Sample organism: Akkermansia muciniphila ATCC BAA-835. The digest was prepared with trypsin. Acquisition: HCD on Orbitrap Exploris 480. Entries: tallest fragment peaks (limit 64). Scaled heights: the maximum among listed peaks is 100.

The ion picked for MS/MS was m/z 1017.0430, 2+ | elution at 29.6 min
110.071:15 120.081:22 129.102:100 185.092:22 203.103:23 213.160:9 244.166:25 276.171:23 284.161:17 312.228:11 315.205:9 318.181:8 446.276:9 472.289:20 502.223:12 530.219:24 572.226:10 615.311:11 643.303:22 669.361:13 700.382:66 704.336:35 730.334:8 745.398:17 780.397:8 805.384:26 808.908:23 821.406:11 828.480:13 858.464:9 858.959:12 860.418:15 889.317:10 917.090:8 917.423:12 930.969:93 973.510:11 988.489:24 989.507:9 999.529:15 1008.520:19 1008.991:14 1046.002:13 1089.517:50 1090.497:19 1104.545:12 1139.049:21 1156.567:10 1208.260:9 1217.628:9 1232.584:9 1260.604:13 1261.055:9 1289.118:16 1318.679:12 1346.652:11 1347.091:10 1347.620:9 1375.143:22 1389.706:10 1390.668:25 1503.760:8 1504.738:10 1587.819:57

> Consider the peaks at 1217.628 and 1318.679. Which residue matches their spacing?
For a gap of 101.051, the match is threonine (T), with residue mass 101.048.

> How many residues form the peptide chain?
It has 18 residues.

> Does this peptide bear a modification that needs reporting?
None to report.

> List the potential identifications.
IGFKPTATLMIDQQTVNR
Estimated probability: 0.99
Other possibilities: -

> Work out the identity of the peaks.
120.08 (F immonium); 318.18 (b3); 446.28 (b4); 745.40 (y6); 858.46 (y15 2+); 858.96 (y15 2+ isotope); 860.42 (y7); 973.51 (y8); 1008.52 (precursor-NH3 2+); 1104.55 (y9); 1217.63 (y10); 1318.68 (y11); 1389.71 (y12); 1587.82 (y14)
Apparently also in the isolation window: MNFHLSFTTGNNPEQAPK [z=2] - 244.17 (y2); 315.21 (y3); 530.22 (b4); 643.30 (b5); 669.36 (y6); 730.33 (b6); 1156.57 (y11); 1390.67 (y13)